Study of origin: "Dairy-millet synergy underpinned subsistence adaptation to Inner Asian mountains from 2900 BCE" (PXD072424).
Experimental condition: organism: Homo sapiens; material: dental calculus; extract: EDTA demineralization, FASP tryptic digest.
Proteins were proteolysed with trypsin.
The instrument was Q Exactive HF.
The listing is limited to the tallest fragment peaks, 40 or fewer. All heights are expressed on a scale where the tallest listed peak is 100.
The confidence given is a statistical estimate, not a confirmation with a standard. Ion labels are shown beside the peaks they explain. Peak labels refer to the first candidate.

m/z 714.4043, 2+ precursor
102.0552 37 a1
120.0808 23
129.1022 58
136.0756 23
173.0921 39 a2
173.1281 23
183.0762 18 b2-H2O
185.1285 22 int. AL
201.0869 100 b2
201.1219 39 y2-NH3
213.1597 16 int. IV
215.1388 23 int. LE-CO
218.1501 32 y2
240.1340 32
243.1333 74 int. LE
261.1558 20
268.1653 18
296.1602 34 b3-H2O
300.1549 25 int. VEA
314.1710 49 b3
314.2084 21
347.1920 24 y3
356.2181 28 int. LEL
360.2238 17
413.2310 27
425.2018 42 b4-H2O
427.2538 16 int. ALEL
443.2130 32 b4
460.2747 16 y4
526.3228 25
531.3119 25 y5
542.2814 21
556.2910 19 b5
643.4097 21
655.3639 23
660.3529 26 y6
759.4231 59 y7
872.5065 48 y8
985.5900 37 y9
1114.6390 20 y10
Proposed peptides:
#1 EALELIVEAIEKA - confident
Modified residues: none
Elemental formula: C64H110N14O22
Explained intensity: 72%
Observed mass: 1426.794 Da
Peptide ends: one end was not made by the enzyme
Order not shown by the fragments: E1-A2, K12-A13